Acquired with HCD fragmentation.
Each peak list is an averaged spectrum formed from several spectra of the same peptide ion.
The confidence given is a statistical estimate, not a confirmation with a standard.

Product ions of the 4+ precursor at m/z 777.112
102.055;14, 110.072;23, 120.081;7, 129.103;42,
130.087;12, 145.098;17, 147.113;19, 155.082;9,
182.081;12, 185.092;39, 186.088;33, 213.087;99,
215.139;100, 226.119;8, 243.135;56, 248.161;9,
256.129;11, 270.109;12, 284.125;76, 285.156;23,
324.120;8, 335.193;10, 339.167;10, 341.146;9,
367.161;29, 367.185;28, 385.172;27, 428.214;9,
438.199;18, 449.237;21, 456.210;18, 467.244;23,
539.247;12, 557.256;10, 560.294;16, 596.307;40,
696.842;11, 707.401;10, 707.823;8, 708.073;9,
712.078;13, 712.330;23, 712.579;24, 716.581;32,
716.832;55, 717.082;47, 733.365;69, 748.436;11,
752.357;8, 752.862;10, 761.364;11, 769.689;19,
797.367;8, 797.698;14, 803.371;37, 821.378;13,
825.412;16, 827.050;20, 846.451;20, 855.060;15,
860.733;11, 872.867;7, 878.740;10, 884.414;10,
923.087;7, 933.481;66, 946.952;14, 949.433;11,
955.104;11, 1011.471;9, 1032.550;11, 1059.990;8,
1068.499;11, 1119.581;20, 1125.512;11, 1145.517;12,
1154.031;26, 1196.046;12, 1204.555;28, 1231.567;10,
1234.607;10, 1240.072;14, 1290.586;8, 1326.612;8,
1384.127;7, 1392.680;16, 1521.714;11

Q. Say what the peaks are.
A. 102.06 = immonium E; 110.07 = immonium H; 120.08 = immonium F; 129.10 = y1-H2O; 130.09 = y1-NH3; 147.11 = y1; 185.09 = internal PD-CO; 213.09 = internal PD; 215.14 = a2; 243.14 = b2; 248.16 = y2; 284.13 = internal PDA; 335.19 = y3; 367.19 = y6 2+; 385.17 = internal PDAT; 449.24 = y4; 456.21 = internal PDATA; 467.24 = y8 2+; 557.26 = internal PDATAT; 560.29 = y10 2+; 596.31 = y5; 696.84 = y13 2+; 716.58 = y27 4+; 716.83 = y27 4+ iso1; 717.08 = y27 4+ iso2; 733.37 = y6; 752.36 = y14-H2O 2+; 752.86 = y14-H2O 2+ iso1; 761.36 = y14 2+; 769.69 = y21 3+; 803.37 = y22 3+; 825.41 = y15 2+; 827.05 = y23 3+; 846.45 = y7; 860.73 = y24 3+; 884.41 = y25 3+; 933.48 = y8; 946.95 = y17 2+; 955.10 = y27 3+; 1011.47 = y18 2+; 1032.55 = y9; 1059.99 = y19-NH3 2+; 1068.50 = y19 2+; 1119.58 = y10; 1125.51 = y20 2+; 1145.52 = y21-NH3 2+; 1154.03 = y21 2+; 1196.05 = y22-NH3 2+; 1204.56 = y22 2+; 1231.57 = y23-NH3 2+; 1234.61 = y11; 1240.07 = y23 2+; 1290.59 = y24 2+; 1392.68 = y13; 1521.71 = y14

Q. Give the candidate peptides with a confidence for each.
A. LEPDATATGNNENEKEGTDSVSIHFNSTK, probability 99%